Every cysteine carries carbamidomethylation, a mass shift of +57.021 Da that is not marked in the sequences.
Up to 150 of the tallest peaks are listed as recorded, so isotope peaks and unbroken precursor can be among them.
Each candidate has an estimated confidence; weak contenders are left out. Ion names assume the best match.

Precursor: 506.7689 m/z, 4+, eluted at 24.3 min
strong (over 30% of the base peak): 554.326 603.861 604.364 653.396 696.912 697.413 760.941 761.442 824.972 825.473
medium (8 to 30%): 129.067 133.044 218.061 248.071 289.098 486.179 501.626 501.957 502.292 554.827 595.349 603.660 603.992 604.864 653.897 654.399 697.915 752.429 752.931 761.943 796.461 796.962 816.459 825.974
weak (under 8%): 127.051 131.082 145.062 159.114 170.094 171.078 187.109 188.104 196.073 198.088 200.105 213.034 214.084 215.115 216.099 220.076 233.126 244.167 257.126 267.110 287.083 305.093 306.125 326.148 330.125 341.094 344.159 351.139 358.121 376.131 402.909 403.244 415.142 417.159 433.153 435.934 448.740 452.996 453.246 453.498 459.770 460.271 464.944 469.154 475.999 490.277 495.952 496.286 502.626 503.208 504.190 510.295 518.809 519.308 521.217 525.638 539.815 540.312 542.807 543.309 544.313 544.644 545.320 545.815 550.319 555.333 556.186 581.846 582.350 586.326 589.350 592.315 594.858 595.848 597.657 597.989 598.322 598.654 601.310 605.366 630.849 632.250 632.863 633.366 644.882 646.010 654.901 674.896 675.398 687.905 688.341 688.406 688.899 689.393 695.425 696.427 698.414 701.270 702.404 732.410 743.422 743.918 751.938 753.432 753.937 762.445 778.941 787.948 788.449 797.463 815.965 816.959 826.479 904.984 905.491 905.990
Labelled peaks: GS-H2O internal (127.051); b2 (129.067); immonium C(cam) (133.044); GS internal (145.062); SV-CO internal (159.114); SV internal (187.109); a3 (188.104); b3-H2O (198.088); AQ internal (200.105); b3 (216.099); CG internal (218.061); SC-CO internal (220.076); y2 (244.167); SC internal (248.071); GAQ internal (257.126); GSC-H2O internal (287.083); CGA internal (289.098); GSC internal (305.093); GAQS internal (344.159); b4-H2O (358.121); b4 (376.131); y11^3 (402.909); y11^3 isotope (403.244); b5-H2O (415.142); CGAQ internal (417.159); b5 (433.153); y12^3 (435.934); y17^4 (452.996); y17^4 isotope (453.246); y17^4 2nd isotope (453.498); y13^3 (464.944); b6-H2O (486.179); b6 (504.190); y9-NH3^2 (510.295); y9^2 (518.809); y9^2 isotope (519.308); y10-H2O^2 (545.320); y10-NH3^2 (545.815); y16^3 (550.319); y10^2 (554.326); y10^2 isotope (554.827); y10^2 2nd isotope (555.333); y11-H2O^2 (594.858); y11-NH3^2 (595.349); y11-NH3^2 isotope (595.848); y17^3 (603.660); y11^2 (603.861); y17^3 isotope (603.992); y11^2 isotope (604.364); y11^2 2nd isotope (604.864); y11^2 3rd isotope (605.366); b7 (632.250); y12-NH3^2 (644.882); y12^2 (653.396); y12^2 isotope (653.897); y12^2 2nd isotope (654.399); y12^2 3rd isotope (654.901); y13-H2O^2 (687.905); y13-H2O^2 isotope (688.406); y6 (695.425); y6 isotope (696.427); y13^2 (696.912); y13^2 isotope (697.413); y13^2 2nd isotope (697.915); y13^2 3rd isotope (698.414); b8-H2O (701.270); y14-H2O^2 (751.938); y14-NH3^2 (752.429); y14-NH3^2 isotope (752.931); y14-NH3^2 2nd isotope (753.432); y14-NH3^2 3rd isotope (753.937); y14^2 (760.941); y14^2 isotope (761.442); y14^2 2nd isotope (761.943); y14^2 3rd isotope (762.445); y15-NH3^2 (787.948); y15-NH3^2 isotope (788.449); y15^2 (796.461); y15^2 isotope (796.962); y15^2 2nd isotope (797.463); y16-H2O^2 (815.965); y16-NH3^2 (816.459); y16-NH3^2 isotope (816.959); y16^2 (824.972); y16^2 isotope (825.473); y16^2 2nd isotope (825.974); y16^2 3rd isotope (826.479); y17^2 (904.984); y17^2 isotope (905.491); y17^2 2nd isotope (905.990)
Candidate: AGSCGAQSVVANARPRPTPK
Posterior probability: 99%
PTMs: only the fixed ones
Chemical formula: C83H142N30O27S
Calculated mass: 2023.0381 Da
Error: +4.1 ppm
Bonds covered: 12 of 19
Protein match: La-related protein 1-like (LOC113508673, A0A7E5X2W4)
Position in protein: 1249-1268
Organism: Trichoplusia ni
Measured neutral mass: 2023.046 Da
Stretches of unproven order: A1-G2, N12-R14, P15-T18, P19-K20

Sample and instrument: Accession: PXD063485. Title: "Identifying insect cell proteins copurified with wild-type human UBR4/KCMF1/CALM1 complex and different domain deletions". Source species: Trichoplusia ni. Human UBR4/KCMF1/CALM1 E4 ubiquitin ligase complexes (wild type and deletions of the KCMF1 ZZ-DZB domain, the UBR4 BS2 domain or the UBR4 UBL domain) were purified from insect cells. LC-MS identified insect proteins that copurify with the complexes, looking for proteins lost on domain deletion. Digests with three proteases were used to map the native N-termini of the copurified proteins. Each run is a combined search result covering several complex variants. Sample conditions: strain: High Five cells; material: purified recombinant human UBR4/KCMF1/CALM1 complex with copurified insect proteins; extract: HisTrap affinity and size-exclusion purification. Proteolytic enzyme: trypsin. Instrument = Orbitrap Exploris 480; fragmentation = HCD.